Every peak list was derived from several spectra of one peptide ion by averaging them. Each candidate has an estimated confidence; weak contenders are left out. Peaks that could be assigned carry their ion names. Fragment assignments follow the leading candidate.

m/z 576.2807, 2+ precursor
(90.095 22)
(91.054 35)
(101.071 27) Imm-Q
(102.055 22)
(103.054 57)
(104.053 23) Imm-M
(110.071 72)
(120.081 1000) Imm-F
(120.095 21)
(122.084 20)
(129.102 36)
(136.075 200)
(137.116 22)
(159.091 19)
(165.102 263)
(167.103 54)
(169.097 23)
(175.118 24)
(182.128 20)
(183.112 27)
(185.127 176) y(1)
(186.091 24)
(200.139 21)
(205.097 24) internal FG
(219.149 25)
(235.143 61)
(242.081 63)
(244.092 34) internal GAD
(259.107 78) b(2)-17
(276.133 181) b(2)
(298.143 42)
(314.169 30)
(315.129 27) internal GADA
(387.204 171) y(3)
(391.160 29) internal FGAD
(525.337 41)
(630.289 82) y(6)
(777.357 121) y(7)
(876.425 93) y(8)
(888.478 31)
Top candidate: FQVFGADAMR(+10.01) [high, 99%]
Formula: C45[13C]6H76N10[15N]4O14S; Theoretical neutral mass: 1150.5469 Da; Protein match: 3-oxoacyl-[acyl-carrier-protein] synthase 1 (fabB, P0A953); Position in protein: 112-121; Protein's organism: Escherichia coli; Residues whose order the peaks leave open: F1-Q2, G5-D7, A8-M9

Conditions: The biological source of the sample is Escherichia coli. The method of fragmentation was HCD.